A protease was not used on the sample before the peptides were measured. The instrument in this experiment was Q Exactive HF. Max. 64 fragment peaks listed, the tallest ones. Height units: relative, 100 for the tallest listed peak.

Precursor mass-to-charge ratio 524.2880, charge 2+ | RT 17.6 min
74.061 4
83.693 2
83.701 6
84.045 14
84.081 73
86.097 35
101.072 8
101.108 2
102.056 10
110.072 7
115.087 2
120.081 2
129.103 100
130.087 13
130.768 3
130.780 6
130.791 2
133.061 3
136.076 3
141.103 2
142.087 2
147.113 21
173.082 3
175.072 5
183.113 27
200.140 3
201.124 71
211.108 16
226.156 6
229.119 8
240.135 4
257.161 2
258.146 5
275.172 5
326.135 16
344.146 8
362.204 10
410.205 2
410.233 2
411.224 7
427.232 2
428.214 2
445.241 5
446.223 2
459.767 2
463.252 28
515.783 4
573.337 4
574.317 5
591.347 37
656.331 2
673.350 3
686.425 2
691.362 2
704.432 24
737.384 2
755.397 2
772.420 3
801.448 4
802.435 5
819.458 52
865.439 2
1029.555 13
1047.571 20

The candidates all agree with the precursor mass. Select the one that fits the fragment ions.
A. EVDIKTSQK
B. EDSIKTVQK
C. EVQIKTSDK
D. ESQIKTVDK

Answer: A
The counts of b and y ions that match are 11 for A, 3 for B, 5 for C and 2 for D.

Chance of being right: 99%
Assigned peaks: 147.113 = y1 | 275.172 = y2 | 362.204 = y3 | 463.252 = y4 | 591.347 = y5 | 704.432 = y6 | 819.458 = y7 | 410.233 = y7^2 | 459.767 = y8^2 | 229.119 = b2 | 344.146 = b3 | 129.103 = y1-H2O | 130.087 = y1-NH3 | 257.161 = y2-H2O | 258.146 = y2-NH3 | 445.241 = y4-H2O | 446.223 = y4-NH3 | 573.337 = y5-H2O | 574.317 = y5-NH3 | 686.425 = y6-H2O | 801.448 = y7-H2O | 802.435 = y7-NH3 | 211.108 = b2-H2O | 326.135 = b3-H2O | 755.397 = b7-H2O | 102.056 = a1 | 201.124 = a2 | 1047.571 = p | 74.061 = imm(T) | 84.045 = imm(E-H2O) | 84.081 = imm(K-NH3) | 86.097 = imm(L/I) | 101.072 = imm(Q) | 101.108 = imm(K)